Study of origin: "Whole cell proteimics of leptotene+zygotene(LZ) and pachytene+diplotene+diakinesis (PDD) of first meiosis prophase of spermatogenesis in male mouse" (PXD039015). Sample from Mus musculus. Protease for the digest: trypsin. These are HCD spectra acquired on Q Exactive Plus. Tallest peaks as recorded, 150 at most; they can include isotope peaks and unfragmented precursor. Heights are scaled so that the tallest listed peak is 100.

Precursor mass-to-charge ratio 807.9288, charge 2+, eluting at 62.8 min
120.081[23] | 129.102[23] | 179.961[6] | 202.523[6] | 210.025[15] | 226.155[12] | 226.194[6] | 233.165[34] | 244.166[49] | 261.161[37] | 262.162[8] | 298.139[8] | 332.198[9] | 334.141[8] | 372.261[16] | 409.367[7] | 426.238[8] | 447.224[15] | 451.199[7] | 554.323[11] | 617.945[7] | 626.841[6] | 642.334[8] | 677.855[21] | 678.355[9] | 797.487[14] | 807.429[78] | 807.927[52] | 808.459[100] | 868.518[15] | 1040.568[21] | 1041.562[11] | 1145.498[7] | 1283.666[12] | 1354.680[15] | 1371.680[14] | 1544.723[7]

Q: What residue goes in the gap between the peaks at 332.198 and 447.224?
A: gap=115.026; residue=aspartate (D); residue mass=115.027

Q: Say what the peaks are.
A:
- 244.17: y2+
- 372.26: y3+
- 797.49: y7+
- 868.52: y8+
- 1040.57: y10+
- 1283.67: y12+
- 642.33: y12++
- 1354.68: y13+
- 677.86: y13++
- 261.16: b2+
- 332.20: b3+
- 447.22: b4+
- 1371.68: b13+
- 129.10: y1-H2O+
- 226.16: y2-H2O+
- 233.17: a2+
- 807.93: precursor++
- 298.14: PAE internal
- 334.14: FAD internal
- 426.24: PAEK internal
- 120.08: immonium F
- 262.16: b2+ isotope
- 678.36: y13++ isotope

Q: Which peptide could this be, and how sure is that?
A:
1. LFADQGDAPAEKKPK (very strong, 99%)

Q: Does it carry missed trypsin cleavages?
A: The enzyme failed to cut after K12, giving a count of 1.

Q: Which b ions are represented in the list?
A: b2, b3, b4 and b13.

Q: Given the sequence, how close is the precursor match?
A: Calc. m/z 807.9279, error +1.1 ppm.